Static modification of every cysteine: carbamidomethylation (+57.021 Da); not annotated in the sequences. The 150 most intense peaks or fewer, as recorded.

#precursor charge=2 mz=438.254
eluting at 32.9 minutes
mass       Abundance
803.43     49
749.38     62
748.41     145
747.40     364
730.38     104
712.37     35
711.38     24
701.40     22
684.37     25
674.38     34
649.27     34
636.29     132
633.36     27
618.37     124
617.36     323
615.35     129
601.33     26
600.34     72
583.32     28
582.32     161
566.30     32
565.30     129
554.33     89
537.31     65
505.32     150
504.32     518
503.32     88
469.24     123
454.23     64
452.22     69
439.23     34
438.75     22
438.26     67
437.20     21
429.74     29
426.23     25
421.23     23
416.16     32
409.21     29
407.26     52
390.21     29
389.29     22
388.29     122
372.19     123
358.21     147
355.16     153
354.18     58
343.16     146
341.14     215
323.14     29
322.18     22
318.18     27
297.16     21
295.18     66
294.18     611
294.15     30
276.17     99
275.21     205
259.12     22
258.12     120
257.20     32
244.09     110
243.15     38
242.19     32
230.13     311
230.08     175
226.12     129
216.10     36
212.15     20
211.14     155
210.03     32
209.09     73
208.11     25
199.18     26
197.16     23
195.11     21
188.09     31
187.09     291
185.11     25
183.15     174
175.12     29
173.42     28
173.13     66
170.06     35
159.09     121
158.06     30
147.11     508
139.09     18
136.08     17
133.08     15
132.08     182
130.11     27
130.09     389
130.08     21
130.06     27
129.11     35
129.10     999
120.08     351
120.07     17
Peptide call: KNEPIFK (0.99)
Elemental formula: C41H66N10O11; Backbone bonds with an ion: 6 of 6; Protein: U2 snRNP-associated SURP motif-containing protein (U2SURP, O15042); Location: 749-755
Marked peaks:
* 129.10 = y1-18
* 294.18 = y2
* 504.32 = y4
* 147.11 = y1
* 130.09 = y1-17
* 747.40 = y6
* 120.08 = imm. F
* 341.14 = int. NEP
* 183.15 = int. PI-28
* 582.32 = b5
* 211.14 = int. PI
* 355.16 = b3-17
* 505.32 = y4 M+1
* 358.21 = int. PIF
* 748.41 = y6 M+1
* 615.35 = y5-18
* 565.30 = b5-17
* 226.12 = b2-17
* 372.19 = b3
* 469.24 = b4
* 244.09 = int. NE
* 730.38 = y6-17
* 276.17 = y2-18
* 554.33 = a5
* 452.22 = b4-17
* 295.18 = y2 M+1
* 454.23 = int. NEPI
* 354.18 = b3-18
* 407.26 = y3
* 243.15 = b2
* 216.10 = int. NE-28
* 566.30 = b5-17 M+1
* 429.74 = p-17^2
* 323.14 = int. NEP-18
* 633.36 = y5
* 711.38 = b6-18
* 212.15 = int. PI M+1

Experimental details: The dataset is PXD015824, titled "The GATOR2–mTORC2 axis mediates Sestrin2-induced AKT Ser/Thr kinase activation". The analysed material came from Homo sapiens. Sample details: strain: HepG2; material: cell lysate; extract: anti-Flag pull-down; time: 24 h after adenovirus. Proteins were proteolysed with trypsin. Data were collected with HCD fragmentation on Orbitrap Fusion.